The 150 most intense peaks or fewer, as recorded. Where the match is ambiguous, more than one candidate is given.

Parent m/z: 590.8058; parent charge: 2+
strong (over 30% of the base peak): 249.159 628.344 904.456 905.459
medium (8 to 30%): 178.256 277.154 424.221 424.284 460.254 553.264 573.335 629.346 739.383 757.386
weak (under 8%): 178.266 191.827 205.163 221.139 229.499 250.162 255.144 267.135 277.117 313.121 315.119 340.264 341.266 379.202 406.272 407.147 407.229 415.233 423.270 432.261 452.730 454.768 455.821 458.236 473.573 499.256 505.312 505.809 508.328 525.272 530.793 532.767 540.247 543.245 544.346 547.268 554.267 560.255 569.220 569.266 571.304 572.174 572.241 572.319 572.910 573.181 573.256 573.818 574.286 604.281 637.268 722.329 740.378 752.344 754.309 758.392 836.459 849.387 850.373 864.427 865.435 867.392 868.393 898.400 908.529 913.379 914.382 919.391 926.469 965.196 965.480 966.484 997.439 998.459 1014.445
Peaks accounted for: 249.159 is a2, 250.162 is a2 iso1, 255.144 is y2, 277.117 is internal FE, 277.154 is b2, 424.221 is b3, 452.730 is y7++, 525.272 is a4, 553.264 is b4, 554.267 is b4 iso1, 628.344 is y5, 629.346 is y5 iso1, 757.386 is y6, 758.392 is y6 iso1, 904.456 is y7, 905.459 is y7 iso1, 926.469 is b7
ID: YLFEPLYHV (confident)
Mods: none
Bonds covered: 4 of 8
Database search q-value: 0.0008
Taxon: Homo sapiens
Residues whose order the peaks leave open: Y1-L2, P5-Y7, H8-V9

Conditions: Taxonomy: Homo sapiens. No digest: the peptides were measured without adding a protease. Fragmentation was carried out by CID, with Orbitrap Fusion Lumos as the instrument.